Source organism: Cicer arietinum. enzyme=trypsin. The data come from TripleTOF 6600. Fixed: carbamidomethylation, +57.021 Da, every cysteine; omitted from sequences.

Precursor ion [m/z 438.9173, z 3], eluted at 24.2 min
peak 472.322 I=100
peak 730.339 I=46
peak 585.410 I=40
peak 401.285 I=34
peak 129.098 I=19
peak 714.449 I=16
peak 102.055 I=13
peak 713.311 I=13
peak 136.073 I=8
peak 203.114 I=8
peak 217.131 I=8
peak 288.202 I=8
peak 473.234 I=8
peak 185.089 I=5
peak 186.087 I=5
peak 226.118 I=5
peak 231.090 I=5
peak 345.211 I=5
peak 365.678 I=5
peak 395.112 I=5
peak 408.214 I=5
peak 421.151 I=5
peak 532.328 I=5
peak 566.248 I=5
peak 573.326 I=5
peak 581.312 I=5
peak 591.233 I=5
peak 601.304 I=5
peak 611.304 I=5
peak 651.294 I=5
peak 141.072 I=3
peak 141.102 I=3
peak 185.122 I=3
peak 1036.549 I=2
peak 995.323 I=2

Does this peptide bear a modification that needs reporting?
No reportable modification.

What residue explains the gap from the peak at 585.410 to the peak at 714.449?
They sit 129.039 apart, and that matches glutamate (E) (residue mass 129.043).

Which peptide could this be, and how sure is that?
1. NKTEQEIALLR, very strong, 99%

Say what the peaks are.
y2 +LR	288.202
y3 +L	401.285
y4 +A	472.322
y5 +I	585.410
y6 +E	714.449
b4	473.234
b6 +QE	730.339
b2-NH3	226.118
b6-NH3	713.311
E immonium	102.055